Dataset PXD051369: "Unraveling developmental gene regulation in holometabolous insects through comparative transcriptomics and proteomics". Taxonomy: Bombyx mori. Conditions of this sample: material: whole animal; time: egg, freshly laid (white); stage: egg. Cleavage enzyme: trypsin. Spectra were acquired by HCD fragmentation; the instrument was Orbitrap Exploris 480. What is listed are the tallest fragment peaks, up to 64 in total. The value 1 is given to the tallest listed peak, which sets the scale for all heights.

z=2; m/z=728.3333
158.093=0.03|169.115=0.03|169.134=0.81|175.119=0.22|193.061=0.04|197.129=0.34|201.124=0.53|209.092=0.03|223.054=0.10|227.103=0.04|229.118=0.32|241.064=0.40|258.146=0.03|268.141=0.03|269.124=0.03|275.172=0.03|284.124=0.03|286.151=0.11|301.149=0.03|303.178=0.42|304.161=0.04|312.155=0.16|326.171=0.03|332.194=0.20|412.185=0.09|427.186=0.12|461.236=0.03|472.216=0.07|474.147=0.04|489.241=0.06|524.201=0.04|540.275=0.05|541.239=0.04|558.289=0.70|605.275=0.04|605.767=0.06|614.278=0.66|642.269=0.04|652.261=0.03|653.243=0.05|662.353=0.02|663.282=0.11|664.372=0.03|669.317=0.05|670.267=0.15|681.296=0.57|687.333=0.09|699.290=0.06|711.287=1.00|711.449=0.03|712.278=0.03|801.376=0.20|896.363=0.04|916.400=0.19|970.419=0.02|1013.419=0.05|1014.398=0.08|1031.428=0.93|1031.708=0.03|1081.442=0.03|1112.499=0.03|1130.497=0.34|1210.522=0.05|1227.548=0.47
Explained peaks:
y(2) 275.17
y(3) 332.19
y(4) 461.24
y(5) 558.29
y(6) 687.33
y(7) 801.38
y(8) 916.40
y(9) 1031.43
y(10) 1130.50
y(11) 1227.55
y(11)(2+) 614.28
b(2) 229.12
b(3) 326.17
y(2)-17 258.15
y(6)-18 669.32
y(9)-18 1013.42
y(9)-17 1014.40
y(11)-17 1210.52
y(11)-18(2+) 605.28
y(11)-17(2+) 605.77
a(2) 201.12
internal PV-28 169.13
internal PV 197.13
internal EP-18 209.09
internal EP 227.10
internal PEG 284.12
internal PVD 312.16
internal PEGQ 412.19
internal PVDD 427.19
internal DDNE 474.15
internal PVDDNE 670.27
Matches:
  VEPVDDNEPEGQK [very high, 99%]
Modified residues: none | Formula: C60H94N16O26 | Error: -0.3 ppm | Share of listed intensity explained: 64% | Cleavages seen: 10 of 12 | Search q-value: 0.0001 | Organism: Bombyx mori | Order taken from the database: V1-E2, Q12-K13